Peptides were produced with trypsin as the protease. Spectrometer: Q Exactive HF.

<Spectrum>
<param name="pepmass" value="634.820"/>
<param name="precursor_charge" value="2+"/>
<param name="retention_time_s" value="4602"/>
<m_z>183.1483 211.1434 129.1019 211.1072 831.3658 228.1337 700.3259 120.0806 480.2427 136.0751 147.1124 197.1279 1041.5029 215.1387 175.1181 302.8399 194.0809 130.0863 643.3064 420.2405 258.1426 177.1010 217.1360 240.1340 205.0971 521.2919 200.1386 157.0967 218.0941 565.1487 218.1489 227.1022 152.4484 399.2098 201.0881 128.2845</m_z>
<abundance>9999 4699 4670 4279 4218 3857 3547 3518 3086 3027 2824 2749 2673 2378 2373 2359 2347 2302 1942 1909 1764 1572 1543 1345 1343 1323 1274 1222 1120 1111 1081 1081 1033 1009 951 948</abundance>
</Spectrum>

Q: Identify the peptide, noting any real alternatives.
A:
1. VQPIMGYGFEK	high, 99%

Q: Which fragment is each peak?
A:
120.08  immonium F
129.10  y1-H2O
130.09  y1-NH3
136.08  immonium Y
147.11  y1
177.10  internal-GF-CO
183.15  internal-PI-CO
200.14  a2
205.10  internal-GF
211.11  b2-NH3
211.14  internal-PI
228.13  b2
258.14  y2-H2O
480.24  y4
643.31  y5
700.33  y6
831.37  y7
1041.50  y9

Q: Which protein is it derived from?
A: Lipid A acyltransferase PagP (pagP, B4EYA9, Proteus mirabilis), residues 132 to 142.

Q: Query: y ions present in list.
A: y1, y4, y5, y6, y7 and y9.

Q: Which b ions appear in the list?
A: b2.

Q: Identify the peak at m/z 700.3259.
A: Peak at m/z 700.3259, assigned y6: the last 6 residues (GYGFEK), charge 1+.